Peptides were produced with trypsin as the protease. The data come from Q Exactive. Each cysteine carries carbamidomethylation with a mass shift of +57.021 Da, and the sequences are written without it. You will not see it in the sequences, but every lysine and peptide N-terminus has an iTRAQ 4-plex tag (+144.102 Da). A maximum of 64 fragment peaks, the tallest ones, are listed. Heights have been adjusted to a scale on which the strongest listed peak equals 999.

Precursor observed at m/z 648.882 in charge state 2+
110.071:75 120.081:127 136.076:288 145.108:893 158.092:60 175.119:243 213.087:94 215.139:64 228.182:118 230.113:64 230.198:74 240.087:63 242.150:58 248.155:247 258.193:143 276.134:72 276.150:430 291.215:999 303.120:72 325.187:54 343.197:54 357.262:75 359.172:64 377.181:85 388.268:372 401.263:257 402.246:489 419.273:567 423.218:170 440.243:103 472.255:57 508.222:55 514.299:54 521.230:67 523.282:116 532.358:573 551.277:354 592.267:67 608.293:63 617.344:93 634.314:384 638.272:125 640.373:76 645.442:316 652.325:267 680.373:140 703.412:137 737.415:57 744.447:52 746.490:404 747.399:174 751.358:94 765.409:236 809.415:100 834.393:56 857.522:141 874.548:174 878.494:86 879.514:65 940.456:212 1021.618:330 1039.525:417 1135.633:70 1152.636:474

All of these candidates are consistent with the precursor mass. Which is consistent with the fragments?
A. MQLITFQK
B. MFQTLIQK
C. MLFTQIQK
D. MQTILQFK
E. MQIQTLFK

B, MFQTLIQK. A count of matched b and y ions gives 5 for A, 13 for B, 7 for C, 3 for D and 3 for E.

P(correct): 99%
Fragment assignments: 291.215 (y1), 145.108 (whole tag), 532.358 (y3), 419.273 (y2), 402.246 (y2-NH3), 276.150 (b1), 746.490 (y5), 634.314 (b4-H2O), 551.277 (b3), 1021.618 (y7), 645.442 (y4), 652.325 (b4), 401.263 (y2-H2O), 248.155 (a1), 765.409 (b5), 747.399 (b5-H2O), 874.548 (y6), 423.218 (b2), 857.522 (y6-NH3), 120.081 (imm. F), 523.282 (a3), 878.494 (b6), 377.181 (FQT internal), 640.373 (p-NH3²⁺), 276.134 (FQ internal), 215.139 (TL internal), 359.172 (FQT-H2O internal), 230.113 (QT internal), 242.150 (IQ internal), 737.415 (a5), 343.197 (QTL internal), 325.187 (QTL-H2O internal)